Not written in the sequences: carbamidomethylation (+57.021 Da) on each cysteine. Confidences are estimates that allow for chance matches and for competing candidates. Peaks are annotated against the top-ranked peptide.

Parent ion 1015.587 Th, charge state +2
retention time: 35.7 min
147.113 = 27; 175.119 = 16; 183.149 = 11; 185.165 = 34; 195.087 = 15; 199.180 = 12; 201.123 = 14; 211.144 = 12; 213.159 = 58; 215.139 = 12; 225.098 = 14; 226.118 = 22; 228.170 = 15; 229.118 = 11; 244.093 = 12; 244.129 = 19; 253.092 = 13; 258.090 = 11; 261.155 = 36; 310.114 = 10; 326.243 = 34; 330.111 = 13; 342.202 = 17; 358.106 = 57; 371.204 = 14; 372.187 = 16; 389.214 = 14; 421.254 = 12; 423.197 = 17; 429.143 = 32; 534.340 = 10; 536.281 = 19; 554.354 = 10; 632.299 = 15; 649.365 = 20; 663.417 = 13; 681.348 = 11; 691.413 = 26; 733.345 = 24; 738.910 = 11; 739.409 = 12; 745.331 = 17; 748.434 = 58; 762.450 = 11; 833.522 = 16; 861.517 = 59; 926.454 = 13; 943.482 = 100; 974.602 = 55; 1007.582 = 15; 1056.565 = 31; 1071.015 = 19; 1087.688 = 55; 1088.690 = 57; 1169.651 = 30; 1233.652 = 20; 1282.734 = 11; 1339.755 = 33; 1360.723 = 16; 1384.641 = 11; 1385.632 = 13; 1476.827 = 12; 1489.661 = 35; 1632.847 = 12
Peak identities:
mz,ion
147.113,y1
261.155,y2
389.214,y3
632.299,y5
733.345,y6
943.482,y8
1056.565,y9
1169.651,y10
1282.734,y11
1339.755,y12
738.910,y13++
213.159,b2
326.243,b3
554.354,b5
691.413,b6
748.434,b7
861.517,b8
974.602,b9
1087.688,b10
244.129,y2-NH3
371.204,y3-H2O
372.187,y3-NH3
926.454,y8-NH3
185.165,a2
663.417,a6
833.522,a8
183.149,internal LP-CO
195.087,internal HG
201.123,internal LD-CO
211.144,internal LP
215.139,internal LT
225.098,internal DH-CO
229.118,internal LD
244.093,internal NE
253.092,internal DH
310.114,internal DHG
342.202,internal LLD
421.254,internal HGII
423.197,internal LDHG
739.409,y13++ M+1
1088.690,b10 M+1
First choice: VLLLDHGIILPLTNEQNK
Confidence: 0.99
Could also be: nothing close
Mods: none; Chemical formula: C92H156N24O27; Intensity explained: 72%; Bond coverage: 13 of 17; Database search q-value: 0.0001; Taxon: Acetivibrio thermocellus; Observed mass: 2029.159 Da; Order taken from the database: V1-L2, L4-D5, P11-L12, N14-E15

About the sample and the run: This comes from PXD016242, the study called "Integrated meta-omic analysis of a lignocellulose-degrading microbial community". Conditions of this sample: organism: SEM1b microbial consortium (Ruminiclostridium thermocellum, Coprothermobacter proteolyticus, Methanothermobacter thermautotrophicus and others); material: cells from culture; medium: spruce cellulose medium; time: 18 h. Proteolytic enzyme: trypsin. The instrument was Q Exactive, and the fragmentation method was HCD.